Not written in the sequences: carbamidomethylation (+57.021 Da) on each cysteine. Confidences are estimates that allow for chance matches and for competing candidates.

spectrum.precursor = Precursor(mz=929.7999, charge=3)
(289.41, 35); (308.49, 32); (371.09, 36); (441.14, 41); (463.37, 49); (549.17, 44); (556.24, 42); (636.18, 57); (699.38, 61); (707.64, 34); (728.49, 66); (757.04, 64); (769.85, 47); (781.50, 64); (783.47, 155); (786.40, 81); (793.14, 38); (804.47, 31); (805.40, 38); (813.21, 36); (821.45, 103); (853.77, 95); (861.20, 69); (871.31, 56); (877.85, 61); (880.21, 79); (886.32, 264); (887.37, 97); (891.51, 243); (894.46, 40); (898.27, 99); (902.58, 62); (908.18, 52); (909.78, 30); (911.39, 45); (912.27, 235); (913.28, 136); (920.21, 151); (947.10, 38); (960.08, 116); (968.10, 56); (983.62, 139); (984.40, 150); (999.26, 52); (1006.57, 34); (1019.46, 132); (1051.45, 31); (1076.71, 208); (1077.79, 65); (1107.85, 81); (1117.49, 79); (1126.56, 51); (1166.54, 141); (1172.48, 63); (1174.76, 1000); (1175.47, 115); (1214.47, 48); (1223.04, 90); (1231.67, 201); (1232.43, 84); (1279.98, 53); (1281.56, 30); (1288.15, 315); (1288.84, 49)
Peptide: VILNPVNAGQPLHASNYELSDNAGCK[Label:13C(6)] (confident)
PTMs: a heavy SILAC label on K26; Chemical formula: C113[13C]6H189N35O40S; Calculated monoisotopic mass: 2786.3753 Da; Cleavages seen: 9 of 25; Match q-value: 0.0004; Protein's organism: Mus musculus; Neutral mass: 2786.378 Da
Peak identities:
441.14	y4
783.47	y22+++
786.40	y14++
821.45	b8
886.32	b17-H2O++ or b17-NH3++
891.51	y16++
984.40	y18++
1006.57	b10
1019.46	y19++
1076.71	y20++
1174.76	y22++
1223.04	y23-NH3++ or y23-H2O++
1231.67	y23++
1288.15	y24++

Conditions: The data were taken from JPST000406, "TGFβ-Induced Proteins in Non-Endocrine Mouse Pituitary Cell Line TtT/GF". The biological source of the sample is Mus musculus. Sample conditions: strain: TtT/GF; material: cultured cells; silac mix: vehicle (light) and TGFβ (heavy); fraction: fraction 9. Enzymatic digestion was performed using trypsin. Spectra were acquired on LTQ Orbitrap. Fragment m/z values are accurate only to about 0.5.